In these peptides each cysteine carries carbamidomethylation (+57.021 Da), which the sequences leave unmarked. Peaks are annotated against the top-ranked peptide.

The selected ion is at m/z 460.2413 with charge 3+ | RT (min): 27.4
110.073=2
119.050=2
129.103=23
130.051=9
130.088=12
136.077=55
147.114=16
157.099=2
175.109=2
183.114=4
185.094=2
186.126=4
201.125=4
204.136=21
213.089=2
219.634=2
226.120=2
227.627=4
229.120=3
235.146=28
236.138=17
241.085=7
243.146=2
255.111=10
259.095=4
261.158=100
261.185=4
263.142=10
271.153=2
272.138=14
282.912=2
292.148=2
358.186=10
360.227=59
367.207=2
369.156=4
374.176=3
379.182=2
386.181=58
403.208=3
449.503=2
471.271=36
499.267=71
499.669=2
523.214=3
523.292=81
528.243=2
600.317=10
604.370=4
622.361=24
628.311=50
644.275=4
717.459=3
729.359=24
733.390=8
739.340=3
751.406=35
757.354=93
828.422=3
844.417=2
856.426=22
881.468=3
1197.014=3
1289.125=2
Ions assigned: y1-H2O+ (129.103), y1-NH3+ (130.088), Y immonium (136.077), y1+ (147.114), int VG (157.099), y2-H2O+ (186.126), int EV-CO (201.125), y2+ (204.136), int EV (229.120), int VY-CO (235.146), int EE-H2O (241.085), y3-H2O+ (243.146), b2-NH3+ (255.111), int EE (259.095), y3+ (261.158), int VY (263.142), int RN (271.153), b2+ (272.138), a3+ (358.186), y4+ (360.227), b3-NH3+ (369.156), b6++ (379.182), b3+ (386.181), a4+ (471.271), b4+ (499.267), y5+ (523.292), a5+ (600.317), y6+ (622.361), b5+ (628.311), a6+ (729.359), y7-H2O+ (733.390), b6-H2O+ (739.340), y7+ (751.406), b6+ (757.354), b7+ (856.426)
Putative peptide: DRNIEEVYVGGK, firm, 99%
Modifications: none; Calculated mass: 1377.6888 Da; Precursor mass error: +9.6 ppm; Matched intensity: 90%; Species: Homo sapiens; Stretches of unproven order: D1-R2

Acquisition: The sample is from Homo sapiens. The method of fragmentation was HCD.